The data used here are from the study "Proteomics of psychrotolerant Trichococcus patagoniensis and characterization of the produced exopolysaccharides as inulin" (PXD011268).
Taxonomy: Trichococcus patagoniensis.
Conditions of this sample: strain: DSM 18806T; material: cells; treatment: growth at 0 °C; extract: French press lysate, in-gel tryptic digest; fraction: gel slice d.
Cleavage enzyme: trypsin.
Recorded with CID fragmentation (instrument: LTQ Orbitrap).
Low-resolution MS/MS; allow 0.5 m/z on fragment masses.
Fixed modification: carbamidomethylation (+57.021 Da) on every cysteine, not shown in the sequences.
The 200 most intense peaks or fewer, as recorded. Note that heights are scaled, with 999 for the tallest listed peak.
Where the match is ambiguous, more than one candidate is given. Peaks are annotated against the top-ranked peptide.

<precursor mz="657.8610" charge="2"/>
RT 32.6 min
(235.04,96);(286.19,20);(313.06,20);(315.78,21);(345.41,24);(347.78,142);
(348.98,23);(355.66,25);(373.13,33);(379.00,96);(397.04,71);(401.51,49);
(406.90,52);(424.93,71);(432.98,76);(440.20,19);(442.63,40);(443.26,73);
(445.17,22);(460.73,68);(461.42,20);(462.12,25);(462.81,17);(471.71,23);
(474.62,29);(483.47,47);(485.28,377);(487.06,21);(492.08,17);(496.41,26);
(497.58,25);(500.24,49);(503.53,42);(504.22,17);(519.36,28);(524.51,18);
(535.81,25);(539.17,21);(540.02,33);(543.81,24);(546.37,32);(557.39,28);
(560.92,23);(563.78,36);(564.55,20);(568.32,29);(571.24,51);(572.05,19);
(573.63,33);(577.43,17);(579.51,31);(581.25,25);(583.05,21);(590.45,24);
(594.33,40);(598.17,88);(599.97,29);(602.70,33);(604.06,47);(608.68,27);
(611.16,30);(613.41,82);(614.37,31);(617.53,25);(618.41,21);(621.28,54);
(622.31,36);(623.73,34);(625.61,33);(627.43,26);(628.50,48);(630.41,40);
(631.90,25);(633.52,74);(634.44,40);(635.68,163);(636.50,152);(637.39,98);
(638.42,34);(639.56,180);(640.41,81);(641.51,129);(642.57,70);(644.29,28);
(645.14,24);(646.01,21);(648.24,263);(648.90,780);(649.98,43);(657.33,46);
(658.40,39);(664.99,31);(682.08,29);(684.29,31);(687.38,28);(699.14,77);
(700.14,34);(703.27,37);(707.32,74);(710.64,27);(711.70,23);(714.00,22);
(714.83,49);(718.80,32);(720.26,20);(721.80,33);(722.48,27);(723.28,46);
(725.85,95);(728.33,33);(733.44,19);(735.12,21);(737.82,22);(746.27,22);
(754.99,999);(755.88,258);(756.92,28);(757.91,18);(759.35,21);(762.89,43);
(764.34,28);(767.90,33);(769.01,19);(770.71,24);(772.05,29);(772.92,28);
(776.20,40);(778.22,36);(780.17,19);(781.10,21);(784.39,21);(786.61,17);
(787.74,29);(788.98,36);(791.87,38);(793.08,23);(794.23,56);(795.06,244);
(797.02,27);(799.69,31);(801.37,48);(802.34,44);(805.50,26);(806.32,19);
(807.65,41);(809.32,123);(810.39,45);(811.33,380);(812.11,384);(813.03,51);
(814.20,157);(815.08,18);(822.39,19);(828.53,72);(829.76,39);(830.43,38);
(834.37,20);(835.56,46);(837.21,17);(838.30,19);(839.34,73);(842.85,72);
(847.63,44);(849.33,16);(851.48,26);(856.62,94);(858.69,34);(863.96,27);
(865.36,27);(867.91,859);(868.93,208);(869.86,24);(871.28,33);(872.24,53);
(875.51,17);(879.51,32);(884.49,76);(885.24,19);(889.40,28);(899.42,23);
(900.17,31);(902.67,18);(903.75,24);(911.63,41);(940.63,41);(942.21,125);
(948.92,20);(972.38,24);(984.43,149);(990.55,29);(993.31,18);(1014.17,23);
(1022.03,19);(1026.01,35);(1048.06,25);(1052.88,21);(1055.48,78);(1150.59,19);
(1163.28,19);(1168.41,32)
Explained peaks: precursor-H2O 2+ (648.90); b7-H2O (812.11); y4 (485.28); y7 (814.20); y8 (942.21); y5 (598.17); b7-H2O iso1 (813.03); y7 iso1 (815.08)
What it could be:
1. QMLQDTLPQLK 98%
Modified residues: none
Formula: C57H99N15O18S
Explained intensity: 16%
Backbone bonds with an ion: 4 of 10
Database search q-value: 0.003